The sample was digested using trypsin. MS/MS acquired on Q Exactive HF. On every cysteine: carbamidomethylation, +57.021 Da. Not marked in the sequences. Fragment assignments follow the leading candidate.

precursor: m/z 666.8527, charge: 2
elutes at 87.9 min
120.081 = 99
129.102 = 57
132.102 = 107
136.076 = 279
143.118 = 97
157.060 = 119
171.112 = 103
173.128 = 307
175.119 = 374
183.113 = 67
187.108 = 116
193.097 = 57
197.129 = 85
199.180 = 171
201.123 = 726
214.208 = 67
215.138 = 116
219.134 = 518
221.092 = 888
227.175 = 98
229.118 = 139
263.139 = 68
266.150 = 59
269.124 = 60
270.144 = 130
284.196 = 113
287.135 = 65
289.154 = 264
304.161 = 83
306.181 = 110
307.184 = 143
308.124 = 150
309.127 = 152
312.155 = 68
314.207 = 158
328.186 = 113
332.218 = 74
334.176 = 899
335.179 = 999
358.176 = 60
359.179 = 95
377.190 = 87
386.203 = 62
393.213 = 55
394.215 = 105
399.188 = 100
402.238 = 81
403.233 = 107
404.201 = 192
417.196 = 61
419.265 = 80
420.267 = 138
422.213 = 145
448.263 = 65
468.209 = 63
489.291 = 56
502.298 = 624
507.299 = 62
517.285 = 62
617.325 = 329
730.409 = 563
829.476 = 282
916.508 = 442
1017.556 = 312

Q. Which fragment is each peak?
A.
y1 +R 175.12
y2 +E 304.16
y3 +V 403.23
y4 +V 502.30
y5 +D 617.33
y6 +L 730.41
y7 +V 829.48
y8 +S 916.51
y9 +T 1017.56
b4 417.20
y2-17 287.14
y3-17 386.20
b4-18 399.19
int VLD 328.19

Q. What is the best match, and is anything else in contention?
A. SDLTSVLDVVER
Reliability: strong

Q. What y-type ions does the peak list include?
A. y1, y2, y3, y4, y5, y6, y7, y8 and y9.

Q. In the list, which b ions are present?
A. b4.

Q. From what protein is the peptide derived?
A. 2-isopropylmalate synthase (LEU4, P06208), residues 333 to 344.